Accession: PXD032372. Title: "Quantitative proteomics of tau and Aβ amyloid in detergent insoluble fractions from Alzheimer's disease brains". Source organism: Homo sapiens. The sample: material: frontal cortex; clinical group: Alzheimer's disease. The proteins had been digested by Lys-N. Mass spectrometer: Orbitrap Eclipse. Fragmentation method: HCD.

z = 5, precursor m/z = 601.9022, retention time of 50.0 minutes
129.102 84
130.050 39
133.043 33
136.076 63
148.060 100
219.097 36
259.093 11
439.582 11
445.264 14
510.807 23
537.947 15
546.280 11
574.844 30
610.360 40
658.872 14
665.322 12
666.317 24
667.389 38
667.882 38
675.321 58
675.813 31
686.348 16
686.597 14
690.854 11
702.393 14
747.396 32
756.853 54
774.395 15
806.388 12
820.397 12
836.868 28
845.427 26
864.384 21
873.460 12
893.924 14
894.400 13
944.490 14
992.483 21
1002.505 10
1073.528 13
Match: KLTGIKHELQANC(+57.02)YEEVKDRC(+57.02)TLAE 0.90
PTMs: carbamidomethylation on C13 and carbamidomethylation on C21 | Precursor error: -0.0 ppm | Backbone bonds with an ion: 11 of 24 | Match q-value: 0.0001 | Protein match: Cofilin-1 (CFL1, P23528) | Position in protein: 127-151 | Observed mass: 3004.475 Da | Stretches of unproven order: K1-L9, D19-L23
Peak labels: 130.050 (y1-H2O), 133.043 (imm(C(cam))), 136.076 (imm(Y)), 148.060 (y1), 219.097 (y2), 259.093 (EE internal), 510.807 (b9++), 546.280 (y9++), 574.844 (b10++), 610.360 (b11++), 658.872 (b12-NH3++), 666.317 (y11-H2O++), 667.389 (b12++), 675.321 (y11++), 747.396 (b13++), 756.853 (y12++), 836.868 (y13++), 864.384 (y7), 992.483 (y8), 1002.505 (precursor+++), 1073.528 (y9-H2O)